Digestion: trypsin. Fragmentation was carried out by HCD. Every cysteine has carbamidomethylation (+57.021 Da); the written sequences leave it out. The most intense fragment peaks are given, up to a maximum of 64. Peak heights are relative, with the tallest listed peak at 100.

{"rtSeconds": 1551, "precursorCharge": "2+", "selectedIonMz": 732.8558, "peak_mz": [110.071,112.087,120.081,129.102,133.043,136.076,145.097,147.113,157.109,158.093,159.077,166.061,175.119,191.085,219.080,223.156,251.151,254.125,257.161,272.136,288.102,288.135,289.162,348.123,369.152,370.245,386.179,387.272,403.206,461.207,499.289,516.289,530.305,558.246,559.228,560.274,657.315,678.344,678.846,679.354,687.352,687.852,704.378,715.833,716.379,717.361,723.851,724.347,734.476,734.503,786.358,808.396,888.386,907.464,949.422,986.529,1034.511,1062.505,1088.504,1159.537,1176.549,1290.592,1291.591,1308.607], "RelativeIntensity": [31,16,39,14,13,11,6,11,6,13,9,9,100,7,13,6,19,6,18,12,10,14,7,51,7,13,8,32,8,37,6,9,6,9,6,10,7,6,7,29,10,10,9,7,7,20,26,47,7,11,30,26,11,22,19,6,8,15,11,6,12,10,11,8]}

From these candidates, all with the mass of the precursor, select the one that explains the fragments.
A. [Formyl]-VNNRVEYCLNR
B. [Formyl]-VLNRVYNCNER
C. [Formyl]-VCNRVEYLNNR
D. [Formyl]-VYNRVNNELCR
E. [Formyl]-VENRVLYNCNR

Final answer: C, [Formyl]-VCNRVEYLNNR. Looking at matched b and y ions, we get 4 for A, 2 for B, 15 for C, 2 for D and 4 for E.

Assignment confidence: probable
Matched peaks: 112.09 -> immonium R-17, 133.04 -> immonium C(cam), 136.08 -> immonium Y, 157.11 -> y1-18, 158.09 -> y1-17, 175.12 -> y1, 272.14 -> y2-17, 288.10 -> b2, 289.16 -> y2, 386.18 -> y3-17, 403.21 -> y3, 516.29 -> y4, 558.25 -> b4, 657.32 -> b5, 679.35 -> y5, 723.85 -> precursor-18^2, 724.35 -> precursor-17^2, 786.36 -> b6, 808.40 -> y6, 907.46 -> y7, 949.42 -> b7, 1034.51 -> a8, 1062.51 -> b8, 1176.55 -> b9, 1290.59 -> b10, 1291.59 -> b10 isotope